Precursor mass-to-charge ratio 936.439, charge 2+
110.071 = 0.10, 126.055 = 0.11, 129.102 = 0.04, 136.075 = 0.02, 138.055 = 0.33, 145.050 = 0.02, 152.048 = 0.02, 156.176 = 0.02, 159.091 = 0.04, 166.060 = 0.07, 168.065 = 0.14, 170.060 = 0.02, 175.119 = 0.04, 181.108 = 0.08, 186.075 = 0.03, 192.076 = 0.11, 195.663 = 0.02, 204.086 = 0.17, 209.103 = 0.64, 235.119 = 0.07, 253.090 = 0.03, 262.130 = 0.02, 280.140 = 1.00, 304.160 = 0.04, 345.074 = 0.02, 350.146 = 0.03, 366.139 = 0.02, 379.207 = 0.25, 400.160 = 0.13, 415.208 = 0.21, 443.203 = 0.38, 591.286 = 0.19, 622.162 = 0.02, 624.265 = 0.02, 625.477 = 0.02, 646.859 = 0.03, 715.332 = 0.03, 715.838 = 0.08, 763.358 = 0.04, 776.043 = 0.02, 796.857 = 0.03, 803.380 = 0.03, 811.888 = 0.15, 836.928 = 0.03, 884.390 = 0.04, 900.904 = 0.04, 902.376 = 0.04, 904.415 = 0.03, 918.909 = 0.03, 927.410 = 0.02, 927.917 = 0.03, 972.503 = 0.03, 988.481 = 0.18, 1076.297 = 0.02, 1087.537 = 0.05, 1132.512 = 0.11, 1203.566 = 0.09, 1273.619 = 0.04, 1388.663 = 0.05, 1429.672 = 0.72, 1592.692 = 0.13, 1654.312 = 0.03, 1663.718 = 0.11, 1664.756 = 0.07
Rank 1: AHAYPEAGSPGSGVPDFGR (0.99)
Mods: none
Intensity explained: 60%
Species: Homo sapiens
Neutral mass: 1870.863 Da
Residues whose order the peaks leave open: P5-E6, A7-S9, P10-V14, P15-D16, F17-G18
Assignments: 175.119 (y1) | 379.207 (y3) | 591.286 (y5) | 988.481 (y10) | 1203.566 (y13) | 1429.672 (y15) | 715.332 (y15 2+) | 796.857 (y16 2+) | 900.904 (y18 2+) | 209.103 (b2) | 280.140 (b3) | 443.203 (b4) | 884.390 (b9) | 262.130 (b3-H2O) | 181.108 (a2) | 415.208 (a4) | 927.917 (precursor-NH3 2+) | 110.071 (imm. H) | 136.075 (imm. Y)

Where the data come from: Sampled organism(s): Homo sapiens. Sample conditions: material: ejaculated spermatozoa. The digesting enzyme was trypsin. Note that fragmentation was by HCD.